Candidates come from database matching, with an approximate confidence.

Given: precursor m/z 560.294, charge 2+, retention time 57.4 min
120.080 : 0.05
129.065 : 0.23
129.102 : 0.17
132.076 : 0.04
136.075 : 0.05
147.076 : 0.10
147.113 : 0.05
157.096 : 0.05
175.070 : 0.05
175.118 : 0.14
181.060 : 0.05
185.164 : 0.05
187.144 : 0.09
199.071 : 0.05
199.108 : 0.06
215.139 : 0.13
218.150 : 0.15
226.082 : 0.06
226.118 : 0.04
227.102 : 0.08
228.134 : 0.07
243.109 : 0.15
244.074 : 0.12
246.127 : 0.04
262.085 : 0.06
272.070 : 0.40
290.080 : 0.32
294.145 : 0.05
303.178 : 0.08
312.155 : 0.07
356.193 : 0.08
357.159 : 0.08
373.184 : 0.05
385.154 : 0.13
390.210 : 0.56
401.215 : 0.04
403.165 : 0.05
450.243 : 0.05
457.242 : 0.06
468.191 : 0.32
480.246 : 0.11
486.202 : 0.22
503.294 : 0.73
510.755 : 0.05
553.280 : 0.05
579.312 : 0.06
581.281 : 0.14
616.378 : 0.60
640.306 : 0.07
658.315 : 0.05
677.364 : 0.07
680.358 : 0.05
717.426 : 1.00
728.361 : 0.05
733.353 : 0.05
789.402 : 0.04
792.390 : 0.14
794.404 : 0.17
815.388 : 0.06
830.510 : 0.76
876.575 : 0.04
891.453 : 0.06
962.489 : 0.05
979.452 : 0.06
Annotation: 175.118 -> y1; 303.178 -> y2; 390.210 -> y3; 503.294 -> y4; 616.378 -> y5; 717.426 -> y6; 830.510 -> y7; 290.080 -> b2; 403.165 -> b3; 373.184 -> y3-NH3; 272.070 -> b2-H2O; 385.154 -> b3-H2O; 486.202 -> b4-H2O; 262.085 -> a2; 187.144 -> internal LT-CO; 215.139 -> internal LT
Call: EC[+57.0215]LTLLSQR (0.99)
Source protein: Metaxin-1 (MTX1, Q13505); Protein's organism: Homo sapiens; Neutral mass: 1118.573 Da; Order not shown by the fragments: E1-C2
Likely also present: GVAVDYLPER, charge 2, m/z 559.79; its peaks: 157.096 -> b2; 228.134 -> b3; 401.215 -> y3; 677.364 -> y5; 792.390 -> y6; 891.453 -> y7; 962.489 -> y8

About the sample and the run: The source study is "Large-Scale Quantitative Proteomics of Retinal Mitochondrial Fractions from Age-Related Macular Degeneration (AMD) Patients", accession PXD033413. In terms of species, the sample is from Homo sapiens. Sample conditions: material: retinal pigment epithelium, organelle-enriched fraction; clinical group: early AMD (Minnesota Grading System stage 2). enzyme=trypsin. Data acquired on Orbitrap Fusion Lumos.